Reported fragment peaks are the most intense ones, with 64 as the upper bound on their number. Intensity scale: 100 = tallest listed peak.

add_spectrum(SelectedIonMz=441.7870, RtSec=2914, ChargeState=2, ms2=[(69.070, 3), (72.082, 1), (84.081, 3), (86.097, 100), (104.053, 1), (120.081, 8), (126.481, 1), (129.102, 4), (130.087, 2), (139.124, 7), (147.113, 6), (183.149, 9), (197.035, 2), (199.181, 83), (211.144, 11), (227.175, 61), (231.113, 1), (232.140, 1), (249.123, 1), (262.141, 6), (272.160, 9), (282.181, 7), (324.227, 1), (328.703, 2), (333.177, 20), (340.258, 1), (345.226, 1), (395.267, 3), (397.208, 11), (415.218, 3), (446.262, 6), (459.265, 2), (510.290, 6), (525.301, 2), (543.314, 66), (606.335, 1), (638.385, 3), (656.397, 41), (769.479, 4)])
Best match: IIIPIADK (almost certain, 99%)
Modifications: none | Molecular formula: C42H75N9O11 | Calculated mass: 881.5586 Da | Precursor error: +1.0 ppm | Bonds covered: 7 of 7 | Source protein: DNA ligase (SMACR_00082, A0A8S8ZKB7) | Residues: 1672-1679
Peaks accounted for: imm. K-NH3 (84.081), imm. L/I (86.097), y1-H2O+ (129.102), y1-NH3+ (130.087), y1+ (147.113), int IP-CO (183.149), a2+ (199.181), int IP (211.144), b2+ (227.175), y2+ (262.141), y5++ (272.160), int PIA (282.181), int IIP (324.227), y6++ (328.703), y3+ (333.177), b3+ (340.258), int IPIA (395.267), int PIAD (397.208), y4+ (446.262), y5-H2O+ (525.301), y5+ (543.314), y6-H2O+ (638.385), y6+ (656.397), y7+ (769.479)

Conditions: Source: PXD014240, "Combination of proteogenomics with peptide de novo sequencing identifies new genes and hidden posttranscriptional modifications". The sample derives from Sordaria macrospora. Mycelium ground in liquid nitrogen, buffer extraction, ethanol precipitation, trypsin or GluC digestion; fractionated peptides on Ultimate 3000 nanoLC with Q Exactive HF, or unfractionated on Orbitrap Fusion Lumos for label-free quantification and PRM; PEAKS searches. Conditions of this sample: strain: R19027 (wild type); genotype: wild type; genome: PRJNA391581; material: mycelium; time: 7 days; medium: BMM liquid medium; method: trypsin digestion, pH 8. The digestion used trypsin.